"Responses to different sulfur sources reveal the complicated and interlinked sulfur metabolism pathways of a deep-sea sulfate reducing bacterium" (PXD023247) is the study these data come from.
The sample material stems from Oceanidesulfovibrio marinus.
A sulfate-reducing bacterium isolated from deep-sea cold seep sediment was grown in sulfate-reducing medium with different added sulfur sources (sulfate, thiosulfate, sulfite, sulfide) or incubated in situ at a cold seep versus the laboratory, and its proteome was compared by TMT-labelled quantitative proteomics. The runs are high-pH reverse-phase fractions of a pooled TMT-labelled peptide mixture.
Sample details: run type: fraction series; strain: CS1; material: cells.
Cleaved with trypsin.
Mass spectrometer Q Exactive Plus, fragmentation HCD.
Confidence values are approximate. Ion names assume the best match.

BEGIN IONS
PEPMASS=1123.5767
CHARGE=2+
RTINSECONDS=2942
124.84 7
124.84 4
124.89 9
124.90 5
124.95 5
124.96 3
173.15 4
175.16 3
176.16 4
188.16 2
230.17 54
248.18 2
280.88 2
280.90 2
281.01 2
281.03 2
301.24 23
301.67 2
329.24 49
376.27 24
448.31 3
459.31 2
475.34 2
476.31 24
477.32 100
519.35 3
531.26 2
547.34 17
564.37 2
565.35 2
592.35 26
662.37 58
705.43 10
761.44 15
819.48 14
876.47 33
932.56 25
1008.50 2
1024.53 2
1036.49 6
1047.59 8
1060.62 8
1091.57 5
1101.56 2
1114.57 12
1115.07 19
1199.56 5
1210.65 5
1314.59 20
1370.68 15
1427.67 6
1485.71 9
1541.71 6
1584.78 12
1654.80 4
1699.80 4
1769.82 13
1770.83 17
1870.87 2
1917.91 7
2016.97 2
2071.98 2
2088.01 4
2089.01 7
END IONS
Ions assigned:
376.27	y1
477.32	y2
592.35	y3
705.43	y4
819.48	y5
932.56	y6
1047.59	y7
1210.65	y8
1370.68	y9
1485.71	y10
1584.78	y11
1699.80	y12
1770.83	y13
1917.91	y14
329.24	b1
476.31	b2
547.34	b3
662.37	b4
761.44	b5
876.47	b6
1036.49	b7
1199.56	b8
1314.59	b9
1427.67	b10
1541.71	b11
1654.80	b12
1769.82	b13
1870.87	b14
459.31	y2-H2O
301.24	a1
448.31	a2
519.35	a3
1008.50	a7
1114.57	precursor-H2O²⁺
1115.07	precursor-NH3²⁺
230.17	tag ion
Top candidate: [+229.1629]-VFADVDC[+57.0215]YDLNIDTK[+229.1629] - 99%
PTMs: a TMT 6/10/11-plex tag on the N-terminus, carbamidomethylation on C7 and a TMT 6/10/11-plex tag on K15
Intensity explained: 87%
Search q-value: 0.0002
Order taken from the database: none